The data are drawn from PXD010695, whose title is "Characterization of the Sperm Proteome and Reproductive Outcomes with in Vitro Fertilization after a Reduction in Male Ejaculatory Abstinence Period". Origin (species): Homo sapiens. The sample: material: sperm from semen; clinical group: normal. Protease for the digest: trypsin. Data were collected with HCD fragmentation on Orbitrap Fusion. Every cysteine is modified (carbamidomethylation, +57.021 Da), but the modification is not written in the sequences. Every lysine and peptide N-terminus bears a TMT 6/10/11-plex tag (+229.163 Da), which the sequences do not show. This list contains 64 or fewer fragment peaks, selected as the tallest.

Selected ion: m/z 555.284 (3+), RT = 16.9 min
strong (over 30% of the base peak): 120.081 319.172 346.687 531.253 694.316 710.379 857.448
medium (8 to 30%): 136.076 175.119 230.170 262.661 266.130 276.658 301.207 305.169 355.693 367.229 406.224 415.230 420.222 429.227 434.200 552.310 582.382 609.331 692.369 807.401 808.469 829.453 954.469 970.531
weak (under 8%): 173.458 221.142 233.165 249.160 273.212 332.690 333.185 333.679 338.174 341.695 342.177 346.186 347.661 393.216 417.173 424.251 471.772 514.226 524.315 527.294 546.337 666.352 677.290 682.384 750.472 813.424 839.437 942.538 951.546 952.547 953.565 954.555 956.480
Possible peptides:
- HGQGTFIYPDGSR (near certain, 99%)
Modifications: only the fixed ones
Formula: C71[13C]4H111N20[15N]O22
Protein: Radial spoke head 1 homolog (RSPH1, Q8WYR4)
Protein's organism: Homo sapiens
Observed mass: 1662.830 Da
Annotation: 175.119 y1+; 319.172 y3+; 434.200 y4+; 531.253 y5+; 266.130 y5++; 694.316 y6+; 347.661 y6++; 807.401 y7+; 954.469 y8+; 367.229 b1+; 424.251 b2+; 552.310 b3+; 276.658 b3++; 609.331 b4+; 305.169 b4++; 710.379 b5+; 355.693 b5++; 857.448 b6+; 429.227 b6++; 970.531 b7+; 417.173 y4-NH3+; 514.226 y5-NH3+; 677.290 y6-NH3+; 692.369 b5-H2O+; 346.687 b5-H2O++; 839.437 b6-H2O+; 420.222 b6-H2O++; 524.315 a3+; 682.384 a5+; 829.453 a6+; 942.538 a7+; 120.081 immonium F; 136.076 immonium Y; 230.170 tag ion
Probable co-eluting peptide: APAIPAPSR, charge 2, m/z 554.84; its peaks: 527.294 y5+; 582.382 b4+; 750.472 b6+; 808.469 y8+